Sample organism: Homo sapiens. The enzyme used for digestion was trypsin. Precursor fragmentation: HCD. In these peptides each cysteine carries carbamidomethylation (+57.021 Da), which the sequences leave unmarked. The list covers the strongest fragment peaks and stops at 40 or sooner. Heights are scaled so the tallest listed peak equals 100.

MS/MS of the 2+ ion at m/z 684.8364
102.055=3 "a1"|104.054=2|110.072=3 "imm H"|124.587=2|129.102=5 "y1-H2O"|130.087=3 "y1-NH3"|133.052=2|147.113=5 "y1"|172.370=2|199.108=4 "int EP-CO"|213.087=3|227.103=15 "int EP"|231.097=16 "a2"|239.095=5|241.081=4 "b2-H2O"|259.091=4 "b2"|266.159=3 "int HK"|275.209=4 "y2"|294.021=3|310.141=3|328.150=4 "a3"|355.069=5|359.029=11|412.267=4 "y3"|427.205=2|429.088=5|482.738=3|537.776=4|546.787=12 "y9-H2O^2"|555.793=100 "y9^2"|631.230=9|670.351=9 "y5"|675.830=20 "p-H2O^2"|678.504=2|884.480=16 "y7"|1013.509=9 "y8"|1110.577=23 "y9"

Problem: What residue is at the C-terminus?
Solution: K (lysine).

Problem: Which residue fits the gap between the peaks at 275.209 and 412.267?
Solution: A difference of 137.058 is observed; it matches histidine (H), residue mass 137.059.

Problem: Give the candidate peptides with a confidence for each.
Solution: EEPETIEEHKK
Chance of being right: 99%

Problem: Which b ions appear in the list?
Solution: b2.

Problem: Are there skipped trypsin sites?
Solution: Cleavage was missed after K10, for a total of 1.

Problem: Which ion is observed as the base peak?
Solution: m/z 555.793 is identified as y9^2, representing the last 9 residues (PETIEEHKK), charge 2+.

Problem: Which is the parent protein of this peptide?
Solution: Inositol 1,4,5-triphosphate receptor associated 2 (IRAG2, Q12912), residues 165 to 175.